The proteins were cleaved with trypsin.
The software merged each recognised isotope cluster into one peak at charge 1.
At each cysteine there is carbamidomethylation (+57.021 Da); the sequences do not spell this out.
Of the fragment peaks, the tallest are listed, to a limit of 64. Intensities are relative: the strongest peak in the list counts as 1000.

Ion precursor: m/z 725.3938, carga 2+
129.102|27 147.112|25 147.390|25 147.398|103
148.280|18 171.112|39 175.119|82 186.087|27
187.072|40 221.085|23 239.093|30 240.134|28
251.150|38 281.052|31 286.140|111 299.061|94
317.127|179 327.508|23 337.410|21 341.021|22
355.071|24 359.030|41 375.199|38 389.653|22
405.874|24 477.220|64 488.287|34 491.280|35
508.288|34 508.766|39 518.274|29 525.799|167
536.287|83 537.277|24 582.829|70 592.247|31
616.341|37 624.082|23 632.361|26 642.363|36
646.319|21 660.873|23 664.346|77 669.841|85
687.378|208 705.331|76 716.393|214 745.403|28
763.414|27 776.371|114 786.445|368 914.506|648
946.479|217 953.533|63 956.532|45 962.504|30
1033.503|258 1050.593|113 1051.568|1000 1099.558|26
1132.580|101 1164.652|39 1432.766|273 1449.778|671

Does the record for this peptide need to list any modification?
No modifications to list.

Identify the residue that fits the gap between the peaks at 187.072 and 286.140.
The gap equals 99.068 and corresponds to valine (V), which has a residue mass of 99.068.

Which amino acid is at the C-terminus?
Residue: arginine (R).

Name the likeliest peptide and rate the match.
EGVLHQVAQLAER 99%

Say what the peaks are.
mz,ion
1051.568,y9
1449.778,precursor
914.506,y8
786.445,y7
716.393,precursor-H2O^2
687.378,y6
286.140,b3
536.287,b5
175.119,y1
664.346,b6
582.829,y10^2
187.072,b2
1164.652,y10
171.112,int. VA
251.150,int. LH
375.199,y3
616.341,y5
488.287,y4
508.288,a5
962.504,b9
518.274,b5-H2O
745.403,b7-H2O
763.414,b7
632.361,y11^2
660.873,y12^2